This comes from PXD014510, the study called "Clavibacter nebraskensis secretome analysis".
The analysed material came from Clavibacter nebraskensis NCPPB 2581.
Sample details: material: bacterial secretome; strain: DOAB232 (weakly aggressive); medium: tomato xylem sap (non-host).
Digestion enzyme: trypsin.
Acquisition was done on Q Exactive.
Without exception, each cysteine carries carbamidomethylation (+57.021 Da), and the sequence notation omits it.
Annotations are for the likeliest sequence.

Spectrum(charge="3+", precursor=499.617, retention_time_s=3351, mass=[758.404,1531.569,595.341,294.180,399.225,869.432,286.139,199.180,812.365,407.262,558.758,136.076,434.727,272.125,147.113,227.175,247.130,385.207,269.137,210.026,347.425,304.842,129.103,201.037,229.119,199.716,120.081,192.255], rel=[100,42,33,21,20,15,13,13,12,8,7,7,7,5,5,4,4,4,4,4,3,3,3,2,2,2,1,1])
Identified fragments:
y_1 147.113
y_2 294.180
y_3 407.262
y_5 595.341
y_6 758.404
b_2 227.175
y_1-H2O 129.103
y_7-NH3 869.432
y_7-H2O++ 434.727
a_2 199.180
internal-LD 229.119
internal-DGV 272.125
internal-LDG 286.139
internal-LDGV 385.207
internal-ILDG 399.225
imm(F) 120.081
imm(Y) 136.076
Possible peptides:
* LILDGVQYSTIFK 0.99
Calculated mass: 1495.8286 Da
Intensity explained: 75%
Bonds covered: 6 of 12
Source protein: Sugar ABC transporter, substrate-binding protein (CMN_00839, A0AAI8ZGW6)
Residues: 295-307
Organism: Clavibacter nebraskensis
Neutral mass: 1495.829 Da
Residues the ladder does not order: L3-Q7, S9-T10